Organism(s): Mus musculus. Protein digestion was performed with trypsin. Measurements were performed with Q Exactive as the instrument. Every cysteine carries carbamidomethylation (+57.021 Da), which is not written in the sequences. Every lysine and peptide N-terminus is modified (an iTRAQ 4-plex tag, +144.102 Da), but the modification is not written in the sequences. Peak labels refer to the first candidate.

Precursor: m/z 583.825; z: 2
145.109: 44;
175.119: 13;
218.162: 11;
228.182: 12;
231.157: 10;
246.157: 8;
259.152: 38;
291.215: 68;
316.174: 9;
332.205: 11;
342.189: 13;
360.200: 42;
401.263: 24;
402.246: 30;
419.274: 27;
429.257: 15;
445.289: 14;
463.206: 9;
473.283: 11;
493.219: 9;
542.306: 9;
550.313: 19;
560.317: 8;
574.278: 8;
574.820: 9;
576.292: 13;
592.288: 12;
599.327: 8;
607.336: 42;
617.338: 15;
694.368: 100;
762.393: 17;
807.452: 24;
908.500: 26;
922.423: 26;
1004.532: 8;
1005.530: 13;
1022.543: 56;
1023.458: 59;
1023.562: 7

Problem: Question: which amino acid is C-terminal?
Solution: Residue: lysine (K).

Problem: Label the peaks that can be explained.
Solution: 291.215 y1 +K | 419.274 y2 +Q | 550.313 y3 +M | 607.336 y4 +G | 694.368 y5 +S | 807.452 y6 +I | 908.500 y7 +T | 259.152 b1 +N | 360.200 b2 +T | 473.283 b3 +I | 560.317 b4 +S | 617.338 b5 +G | 401.263 y2-H2O | 402.246 y2-NH3 | 342.189 b2-H2O | 542.306 b4-H2O | 599.327 b5-H2O | 231.157 a1 | 332.205 a2 | 445.289 a3 | 574.820 precursor-H2O²⁺ | 145.109 cleaved tag

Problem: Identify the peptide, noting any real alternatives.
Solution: NTISGMQK
Certainty: 0.99
Other contenders: nothing close

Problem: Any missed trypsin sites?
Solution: There are none.

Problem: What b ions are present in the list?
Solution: b1, b2, b3, b4 and b5.